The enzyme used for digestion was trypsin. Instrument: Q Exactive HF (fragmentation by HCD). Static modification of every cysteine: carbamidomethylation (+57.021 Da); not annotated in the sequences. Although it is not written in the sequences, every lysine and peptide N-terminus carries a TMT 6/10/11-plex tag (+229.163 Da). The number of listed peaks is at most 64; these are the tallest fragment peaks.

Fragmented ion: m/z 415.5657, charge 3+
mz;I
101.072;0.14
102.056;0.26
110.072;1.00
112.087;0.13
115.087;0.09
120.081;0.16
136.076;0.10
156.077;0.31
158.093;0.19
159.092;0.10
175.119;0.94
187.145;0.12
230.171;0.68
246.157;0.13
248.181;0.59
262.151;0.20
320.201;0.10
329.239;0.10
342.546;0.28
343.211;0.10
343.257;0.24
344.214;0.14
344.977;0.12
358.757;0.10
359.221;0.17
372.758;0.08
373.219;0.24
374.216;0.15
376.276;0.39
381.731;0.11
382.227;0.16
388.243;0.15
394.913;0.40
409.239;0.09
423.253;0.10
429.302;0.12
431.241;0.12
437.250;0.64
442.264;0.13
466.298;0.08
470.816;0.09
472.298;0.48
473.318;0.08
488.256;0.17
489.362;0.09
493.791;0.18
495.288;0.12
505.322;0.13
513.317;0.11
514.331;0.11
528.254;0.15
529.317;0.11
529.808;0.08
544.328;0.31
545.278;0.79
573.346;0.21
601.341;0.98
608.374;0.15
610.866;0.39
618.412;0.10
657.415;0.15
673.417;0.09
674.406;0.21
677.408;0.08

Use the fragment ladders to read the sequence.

Precursor neutral mass is 1243.675 Da (m/z 415.5657, charge state 3+).

Starting from water plus a proton (19.018), the y series reads from the C-terminus:
y1 175.119: +156.101 = R
y2 246.157: +71.038 = A
y3 374.216: +128.059 = Q
y4 488.256: +114.040 = N
y5 545.278: +57.022 = G
MH+ minus the last y ion: 699.40 = residues left unassigned

b ladder as read from the N-terminus, with a proton (1.007) as the base:
b1 343.257: +342.250 = L/I with the terminal +229.16
b2 472.298: +129.041 = E
b3 601.341: +129.043 = E

b 601.341 plus y 545.278 differs from the neutral mass plus two protons by 99.07 = V

Peptide matched to the spectrum: LEEVGNQAR, computed mass 1243.672 Da. The steps do not tell L from I, so the letters chosen there are not shown by the ladders.

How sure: firm
Labelled peaks: 175.119: y(1)+; 246.157: y(2)+; 374.216: y(3)+; 488.256: y(4)+; 545.278: y(5)+; 343.257: b(1)+; 472.298: b(2)+; 601.341: b(3)+; 158.093: y(1)-NH3+; 528.254: y(5)-NH3+; 573.346: a(3)+; 101.072: immonium Q; 102.056: immonium E; 112.087: immonium R-NH3; 230.171: intact tag